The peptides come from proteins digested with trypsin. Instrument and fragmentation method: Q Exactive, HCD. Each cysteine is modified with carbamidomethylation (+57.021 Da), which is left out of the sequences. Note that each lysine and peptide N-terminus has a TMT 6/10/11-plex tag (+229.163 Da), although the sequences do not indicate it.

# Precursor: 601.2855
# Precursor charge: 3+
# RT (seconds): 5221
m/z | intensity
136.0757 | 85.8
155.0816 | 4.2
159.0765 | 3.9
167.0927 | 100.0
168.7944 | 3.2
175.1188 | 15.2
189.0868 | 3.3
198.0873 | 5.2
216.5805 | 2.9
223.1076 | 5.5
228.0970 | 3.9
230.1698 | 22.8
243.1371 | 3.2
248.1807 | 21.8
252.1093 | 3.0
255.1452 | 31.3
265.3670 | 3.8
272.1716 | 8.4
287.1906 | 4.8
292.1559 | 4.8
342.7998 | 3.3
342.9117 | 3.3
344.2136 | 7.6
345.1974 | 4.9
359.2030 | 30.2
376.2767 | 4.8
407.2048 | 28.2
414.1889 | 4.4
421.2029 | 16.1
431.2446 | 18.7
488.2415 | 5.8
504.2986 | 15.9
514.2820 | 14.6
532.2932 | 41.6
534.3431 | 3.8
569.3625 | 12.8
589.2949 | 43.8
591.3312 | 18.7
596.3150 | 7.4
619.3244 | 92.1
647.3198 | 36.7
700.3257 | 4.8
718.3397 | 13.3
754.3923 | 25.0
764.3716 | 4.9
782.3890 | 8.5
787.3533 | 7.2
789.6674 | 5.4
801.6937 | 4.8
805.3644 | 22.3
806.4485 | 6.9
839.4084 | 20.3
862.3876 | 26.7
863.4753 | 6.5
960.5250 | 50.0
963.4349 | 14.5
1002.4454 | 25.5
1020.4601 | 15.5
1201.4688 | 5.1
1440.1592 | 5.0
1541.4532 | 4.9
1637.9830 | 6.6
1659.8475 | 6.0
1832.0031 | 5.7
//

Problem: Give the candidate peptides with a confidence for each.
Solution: GGSTSYGTGSETESPR (confidence 0.99)

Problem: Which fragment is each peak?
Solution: b5 619.3244 | Imm-Y 136.0757 | y5 589.2949 | b4 532.2932 | y2-17 255.1452 | y3 359.2030 | y8 862.3876 | y10-18 1002.4454 | a6 754.3923 | tag ion 230.1698 | y7 805.3644 | b7 839.4084 | a5 591.3312 | b3 431.2446 | a4 504.2986 | y10 1020.4601 | y1 175.1188 | b4-18 514.2820 | y9 963.4349 | y6 718.3397 | b6 782.3890 | y2 272.1716 | b2 344.2136 | y7-18 787.3533 | y4 488.2415 | b6-18 764.3716 | b1 287.1906 | y6-18 700.3257 | int(GT) 159.0765 | int(ST) 189.0868

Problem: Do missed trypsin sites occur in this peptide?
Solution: None.